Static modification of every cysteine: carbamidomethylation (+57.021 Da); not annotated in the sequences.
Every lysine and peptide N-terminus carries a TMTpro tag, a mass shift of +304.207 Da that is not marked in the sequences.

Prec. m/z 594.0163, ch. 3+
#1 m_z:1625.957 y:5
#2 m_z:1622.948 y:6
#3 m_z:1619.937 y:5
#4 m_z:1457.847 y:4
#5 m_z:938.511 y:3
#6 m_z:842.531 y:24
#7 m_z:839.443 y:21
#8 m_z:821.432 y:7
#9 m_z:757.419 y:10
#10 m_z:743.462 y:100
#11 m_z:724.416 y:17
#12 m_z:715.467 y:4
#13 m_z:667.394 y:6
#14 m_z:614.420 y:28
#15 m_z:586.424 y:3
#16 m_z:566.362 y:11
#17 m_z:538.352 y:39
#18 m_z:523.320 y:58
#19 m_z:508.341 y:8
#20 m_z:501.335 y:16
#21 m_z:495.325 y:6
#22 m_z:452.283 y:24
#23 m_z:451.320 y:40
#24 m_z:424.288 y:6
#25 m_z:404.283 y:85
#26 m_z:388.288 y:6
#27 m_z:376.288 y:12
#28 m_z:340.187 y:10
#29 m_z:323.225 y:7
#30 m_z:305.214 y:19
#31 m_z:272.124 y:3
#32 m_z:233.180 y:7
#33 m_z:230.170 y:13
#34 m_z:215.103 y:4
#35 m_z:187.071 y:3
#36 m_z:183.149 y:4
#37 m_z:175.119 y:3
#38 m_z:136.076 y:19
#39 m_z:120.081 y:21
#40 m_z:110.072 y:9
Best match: VPIEVVDGESK
Probability correct: 0.99
Calculated mass: 1779.0275 Da
Precursor neutral mass: 1779.027 Da
Stretches of unproven order: none
Identified fragments:
743.46 → b4
404.28 → b1
451.32 → y1
538.35 → y2
614.42 → b3
842.53 → b5
839.44 → y5
305.21 → cleaved tag
724.42 → y4
501.34 → b2
376.29 → a1
340.19 → internal PIE
821.43 → y5-H2O
667.39 → y3
215.10 → internal VD
715.47 → a4
938.51 → y6
272.12 → internal VDG
187.07 → internal GE
586.42 → a3

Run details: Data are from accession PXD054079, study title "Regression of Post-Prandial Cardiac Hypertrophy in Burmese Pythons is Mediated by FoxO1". Organism(s): Python bivittatus. Experimental condition: material: heart ventricle tissue; mixed: pooled feeding timepoints (TMT multiplex). The digesting enzyme was trypsin. Run on Q Exactive HF-X. Multiply charged fragments may be listed at their singly charged m/z, since the data were charge-deconvoluted.